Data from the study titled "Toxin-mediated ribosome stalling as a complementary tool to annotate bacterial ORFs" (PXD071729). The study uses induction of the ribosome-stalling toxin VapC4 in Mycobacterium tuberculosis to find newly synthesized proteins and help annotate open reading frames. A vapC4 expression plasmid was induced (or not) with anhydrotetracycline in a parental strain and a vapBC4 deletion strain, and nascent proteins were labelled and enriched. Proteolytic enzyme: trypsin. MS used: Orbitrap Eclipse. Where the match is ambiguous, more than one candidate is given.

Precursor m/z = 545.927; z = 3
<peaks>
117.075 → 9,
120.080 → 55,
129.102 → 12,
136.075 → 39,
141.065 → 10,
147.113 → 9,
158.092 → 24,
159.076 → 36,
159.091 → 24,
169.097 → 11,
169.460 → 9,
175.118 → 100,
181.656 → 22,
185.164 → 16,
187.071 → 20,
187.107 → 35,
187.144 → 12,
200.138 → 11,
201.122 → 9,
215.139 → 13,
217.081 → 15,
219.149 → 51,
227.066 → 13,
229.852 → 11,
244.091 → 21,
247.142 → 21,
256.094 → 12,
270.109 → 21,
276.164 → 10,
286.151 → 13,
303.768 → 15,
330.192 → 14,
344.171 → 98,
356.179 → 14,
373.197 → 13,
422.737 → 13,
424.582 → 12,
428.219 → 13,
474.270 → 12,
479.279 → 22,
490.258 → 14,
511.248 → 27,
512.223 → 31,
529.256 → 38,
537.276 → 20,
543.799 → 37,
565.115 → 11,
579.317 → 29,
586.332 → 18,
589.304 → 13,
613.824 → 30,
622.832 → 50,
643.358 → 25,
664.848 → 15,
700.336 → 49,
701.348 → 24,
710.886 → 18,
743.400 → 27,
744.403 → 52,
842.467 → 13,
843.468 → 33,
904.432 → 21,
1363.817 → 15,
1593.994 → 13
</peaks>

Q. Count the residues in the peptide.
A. 14 residues in total.

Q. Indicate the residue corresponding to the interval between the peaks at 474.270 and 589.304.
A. Gap of 115.034 observed, consistent with residue mass 115.027 for aspartate (D).

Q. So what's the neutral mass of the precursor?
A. Taking the proton mass 1.00728 off the m/z and then multiplying by 3 gives 1634.759 Da.

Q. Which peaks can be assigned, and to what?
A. 158.092 -> y1-NH3, 175.118 -> y1, 217.081 -> a2, 227.066 -> b2-H2O, 373.197 -> y6^2+, 422.737 -> y7^2+, 474.270 -> y4, 479.279 -> y8^2+, 543.799 -> y9^2+, 579.317 -> y10^2+, 589.304 -> y5, 613.824 -> y11-H2O^2+, 622.832 -> y11^2+

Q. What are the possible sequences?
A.
  EDM(+15.99)SAELVRDEVAR (prob. 0.99)

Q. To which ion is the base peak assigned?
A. The peak at m/z 175.118 belongs to y1, i.e. the last residue (R), charge 1+.